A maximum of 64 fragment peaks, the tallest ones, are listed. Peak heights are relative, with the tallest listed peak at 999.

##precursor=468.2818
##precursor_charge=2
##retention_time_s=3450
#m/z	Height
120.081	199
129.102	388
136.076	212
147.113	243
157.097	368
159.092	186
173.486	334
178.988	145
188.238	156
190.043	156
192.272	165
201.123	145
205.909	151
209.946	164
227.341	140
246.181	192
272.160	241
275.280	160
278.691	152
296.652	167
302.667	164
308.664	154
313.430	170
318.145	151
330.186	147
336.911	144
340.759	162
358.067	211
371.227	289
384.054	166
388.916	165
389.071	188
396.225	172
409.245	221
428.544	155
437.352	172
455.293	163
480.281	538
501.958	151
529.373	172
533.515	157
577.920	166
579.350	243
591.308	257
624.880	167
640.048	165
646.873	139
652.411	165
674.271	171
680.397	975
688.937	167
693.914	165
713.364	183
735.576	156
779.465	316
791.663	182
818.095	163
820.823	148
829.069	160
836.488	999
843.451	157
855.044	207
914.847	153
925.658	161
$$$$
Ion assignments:
| m/z | ion |
|---|---|
| 836.488 | y8 |
| 680.397 | y6 |
| 480.281 | y4 |
| 129.102 | a2 |
| 157.097 | b2 |
| 779.465 | y7 |
| 371.227 | internal-VTVA |
| 147.113 | y1 |
| 579.350 | y5 |
| 272.160 | internal-TVA |
| 409.245 | y3 |
| 136.076 | imm Y |
| 246.181 | y2 |
Suggested sequence: VGVTVAYVK
Confidence in the match: 99%
Modified residues: none
Theoretical neutral mass: 934.5488 Da
Precursor mass error: +0.3 ppm
Explained intensity: 38%
Bond coverage: 8 of 8
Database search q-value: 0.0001
From protein: Uncharacterized protein (CHLRE_12g535650v5, A8IVK8)
Location: 49-57
Observed mass: 934.549 Da

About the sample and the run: The sample was obtained from Chlamydomonas reinhardtii. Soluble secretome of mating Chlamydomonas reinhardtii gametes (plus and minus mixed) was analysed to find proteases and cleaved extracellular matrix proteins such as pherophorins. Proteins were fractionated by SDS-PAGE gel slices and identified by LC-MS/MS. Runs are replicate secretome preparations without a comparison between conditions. Sample details: material: soluble secretome of mating gametes; extract: SDS-PAGE gel slice, tryptic digest. The proteins were cleaved with trypsin. Acquired on Orbitrap Fusion.